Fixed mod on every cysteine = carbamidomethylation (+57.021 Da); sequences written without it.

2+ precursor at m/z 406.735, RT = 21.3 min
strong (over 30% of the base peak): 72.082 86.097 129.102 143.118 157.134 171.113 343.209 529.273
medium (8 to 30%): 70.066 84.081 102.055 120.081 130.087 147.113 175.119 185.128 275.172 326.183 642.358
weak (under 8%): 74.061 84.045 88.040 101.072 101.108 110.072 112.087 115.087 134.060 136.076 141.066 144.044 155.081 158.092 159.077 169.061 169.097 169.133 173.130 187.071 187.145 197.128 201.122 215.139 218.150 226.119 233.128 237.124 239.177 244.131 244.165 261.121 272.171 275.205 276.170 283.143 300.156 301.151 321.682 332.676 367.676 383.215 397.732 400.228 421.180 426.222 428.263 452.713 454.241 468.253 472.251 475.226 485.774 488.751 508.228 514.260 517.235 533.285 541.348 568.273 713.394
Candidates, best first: {"VALGEPAR": "very strong, 99%"}
From protein: Sugar ABC transporter (Sugar-binding lipoprotein) (Maltodextrin-binding protein) (FRAAL3765, Q0RJA4)
Protein positions: 179-186
Species: Frankia alni
Precursor neutral mass: 811.455 Da
Order not fixed by the main ion series: P6-A7
Matched peaks: 175.119: y1, 343.209: y3, 472.251: y4, 529.273: y5, 642.358: y6, 321.682: y6 2+, 713.394: y7, 171.113: b2, 158.092: y1-NH3, 326.183: y3-NH3, 454.241: y4-H2O, 143.118: a2, 397.732: precursor-H2O 2+, 157.134: AL-CO internal, 159.077: GE-CO internal, 169.061: GE-H2O internal, 169.097: PA internal, 185.128: AL internal, 187.071: GE internal, 300.156: LGE internal, 70.066: Imm-P, 72.082: Imm-V, 84.045: Imm-E-H2O, 86.097: Imm-L/I, 102.055: Imm-E, 112.087: Imm-R-NH3

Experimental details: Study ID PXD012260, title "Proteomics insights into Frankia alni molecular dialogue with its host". The sample analysed here came from Frankia alni ACN14a. Conditions of this sample: strain: ACN14a. Enzyme: trypsin. MS/MS acquired on Q Exactive.